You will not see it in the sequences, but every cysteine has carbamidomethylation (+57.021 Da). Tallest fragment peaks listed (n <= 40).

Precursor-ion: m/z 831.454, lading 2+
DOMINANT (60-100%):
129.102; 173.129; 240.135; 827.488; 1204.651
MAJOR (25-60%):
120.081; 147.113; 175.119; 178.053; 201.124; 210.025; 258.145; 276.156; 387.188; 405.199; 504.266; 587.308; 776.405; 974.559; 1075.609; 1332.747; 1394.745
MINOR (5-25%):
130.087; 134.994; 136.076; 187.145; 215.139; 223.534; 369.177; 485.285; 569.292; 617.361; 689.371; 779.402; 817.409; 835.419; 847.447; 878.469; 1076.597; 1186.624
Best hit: VWRVKDFNLVEEK
Reliability: very high
Monoisotopic mass: 1660.8937 Da
Intensity explained: 31%
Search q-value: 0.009
Protein match: Gelsolin-like domain-containing protein (CHLRE_12g555550v5, A0A2K3D5U6)
Protein positions: 19-31
Annotated peaks: 129.102 = y1-H2O, 387.188 = y3-H2O, 258.145 = y2-H2O, 147.113 = y1, 120.081 = Imm-F, 504.266 = y4, 276.156 = y2, 405.199 = y3, 617.361 = y5, 878.469 = y7, 130.087 = y1-NH3

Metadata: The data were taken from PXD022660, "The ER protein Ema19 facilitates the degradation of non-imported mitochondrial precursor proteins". Organisms in this study: Chlamydomonas reinhardtii and Saccharomyces cerevisiae. Sample details: material: cell lysate; medium: full medium with 2% glucose; extract: GFP-Trap co-immunoprecipitation, on-bead tryptic digest. Protein digestion was performed with trypsin. Instrument: Q Exactive HF. Charge deconvolution was applied to those fragments whose charge was readable.